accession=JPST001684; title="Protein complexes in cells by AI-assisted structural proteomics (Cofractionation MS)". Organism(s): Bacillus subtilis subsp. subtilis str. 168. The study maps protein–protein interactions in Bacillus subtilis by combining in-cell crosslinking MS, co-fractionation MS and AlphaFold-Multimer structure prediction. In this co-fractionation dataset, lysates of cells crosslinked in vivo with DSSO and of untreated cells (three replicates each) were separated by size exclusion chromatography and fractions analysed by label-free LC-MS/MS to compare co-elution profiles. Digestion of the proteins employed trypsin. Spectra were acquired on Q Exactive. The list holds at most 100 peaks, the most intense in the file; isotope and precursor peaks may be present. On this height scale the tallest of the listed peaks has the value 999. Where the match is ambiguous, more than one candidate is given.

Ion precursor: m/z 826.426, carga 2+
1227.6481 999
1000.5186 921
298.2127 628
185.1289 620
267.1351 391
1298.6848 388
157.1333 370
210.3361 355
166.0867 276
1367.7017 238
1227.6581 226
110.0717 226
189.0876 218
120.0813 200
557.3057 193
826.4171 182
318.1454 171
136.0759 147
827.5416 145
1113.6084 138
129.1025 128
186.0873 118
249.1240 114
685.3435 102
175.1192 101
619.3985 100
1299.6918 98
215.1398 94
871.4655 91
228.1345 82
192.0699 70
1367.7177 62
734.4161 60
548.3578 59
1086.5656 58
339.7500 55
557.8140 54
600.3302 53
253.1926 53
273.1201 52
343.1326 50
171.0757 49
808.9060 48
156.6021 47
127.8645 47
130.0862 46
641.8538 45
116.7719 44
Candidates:
  ALILHADHELNASTF, secure, 99%
Modifications: none; Elemental formula: C74H114N20O23; Calculated monoisotopic mass: 1650.8366 Da; Explained intensity: 73%; From protein: Citrate synthase 2 (citZ, P39120); Residues: 176-190; Species: Bacillus subtilis; Observed mass: 1650.837 Da; Cleavage: one end was not made by the enzyme; Residues whose order the peaks leave open: A1-L2, L4-H5, H8-E9
Fragment annotation: 110.0717 is H immonium; 120.0813 is F immonium; 157.1333 is a2+; 166.0867 is y1+; 171.0757 is ST-H2O internal; 185.1289 is b2+; 186.0873 is NA internal; 189.0876 is ST internal; 228.1345 is LN internal; 249.1240 is y2-H2O+; 267.1351 is y2+; 273.1201 is NAS internal; 298.2127 is b3+; 548.3578 is b5+; 557.3057 is b10++; 619.3985 is b6+; 734.4161 is b7+; 1000.5186 is b9+; 1113.6084 is b10+; 1227.6481 is b11+; 1298.6848 is b12+; 1299.6918 is b12+ iso1; 1367.7017 is b13-H2O+